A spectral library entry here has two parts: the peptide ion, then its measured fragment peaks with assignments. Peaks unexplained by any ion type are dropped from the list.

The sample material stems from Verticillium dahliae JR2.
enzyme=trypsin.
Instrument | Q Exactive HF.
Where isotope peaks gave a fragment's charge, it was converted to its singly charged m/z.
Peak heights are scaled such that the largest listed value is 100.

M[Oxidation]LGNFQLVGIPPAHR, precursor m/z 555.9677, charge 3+
120.081 26 "imm. F"
143.118 3 "internal LG-CO"
158.091 2 "y1-NH3"
171.113 3 "internal LG"
175.119 17 "y1"
183.149 8 "internal IP-CO"
185.165 16 "internal LV-CO"
197.128 3 "b2-CH4SO"
211.145 6 "internal IP"
213.159 9 "internal LV"
214.160 2 "internal LV M+1"
233.131 8 "a2"
240.638 6 "y4++"
261.126 3 "b2"
276.134 2 "internal FQ"
289.165 14 "y5++"
295.150 2 "y2-NH3"
312.180 3 "y2"
432.188 5 "b4"
480.268 29 "y4"
515.259 2 "b5-CH4SO"
560.294 6 "y5-NH3"
577.321 100 "y5"
579.258 9 "b5"
643.321 3 "b6-CH4SO"
690.285 5 "b6-NH3"
690.406 2 "y6"
707.319 16 "b6"
747.425 43 "y7"
756.407 5 "b7-CH4SO"
803.380 5 "b7-NH3"
820.398 6 "b7"
846.500 11 "y8"
912.490 5 "b9-CH4SO"
976.477 2 "b9"
P(correct): 99%

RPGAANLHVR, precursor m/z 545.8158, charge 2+
86.097 1 "imm. L/I"
110.072 8 "imm. H"
112.087 2 "imm. R-NH3"
157.108 7 "y1-H2O"
175.119 10 "y1"
257.161 1 "y2-NH3"
467.764 2 "y9++"
680.381 4 "b7"
817.445 4 "b8"
837.459 1 "y8"
888.520 2 "a9"
916.509 2 "b9"
934.521 8 "y9"
1090.623 100 "prec"
P(correct): 99%

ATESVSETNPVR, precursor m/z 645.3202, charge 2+
102.056 5 "imm. E"
145.097 7 "a2"
155.081 9 "b2-H2O"
173.093 19 "b2"
175.120 13 "y1"
284.125 8 "b3-H2O"
371.157 18 "b4-H2O"
371.240 14 "y3"
389.163 6 "b4"
485.280 5 "y4"
586.333 14 "y5"
715.373 7 "y6"
802.408 100 "y7"
901.467 16 "y8"
988.499 37 "y9"
1117.535 8 "y10"
P(correct): 99%

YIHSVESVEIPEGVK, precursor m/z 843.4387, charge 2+
129.102 8 "y1-H2O"
130.087 5 "y1-NH3"
136.076 9 "imm. Y"
147.113 8 "y1"
199.109 1 "internal PE-CO"
207.088 4 "internal HS-H2O"
225.099 16 "internal HS"
227.102 7 "internal PE"
246.182 2 "y2"
249.160 10 "a2"
251.150 2 "internal IH"
284.124 9 "internal PEG"
298.139 1 "internal SVE-H2O"
303.202 18 "y3"
316.150 2 "internal SVE"
324.167 2 "internal HSV"
383.192 9 "internal PEGV"
396.203 13 "b3-H2O"
414.214 48 "b3"
432.243 2 "y4"
453.210 5 "internal HSVE"
473.253 1 "a4"
483.236 11 "b4-H2O"
501.247 17 "b4"
511.287 2 "y5-H2O"
529.299 100 "y5"
572.321 1 "a5"
582.307 14 "b5-H2O"
600.317 6 "b5"
642.384 12 "y6"
729.355 11 "b6"
753.420 2 "y7-H2O"
771.427 11 "y7"
798.383 4 "b7-H2O"
870.487 5 "y8"
897.445 7 "b8-H2O"
915.458 1 "b8"
957.526 18 "y9"
1044.505 21 "b9"
1086.567 32 "y10"
1139.567 2 "b10-H2O"
1157.587 18 "b10"
1185.640 27 "y11"
1255.639 2 "y12-NH3"
1272.668 57 "y12"
1391.719 29 "y13-H2O"
1409.730 62 "y13"
P(correct): 99%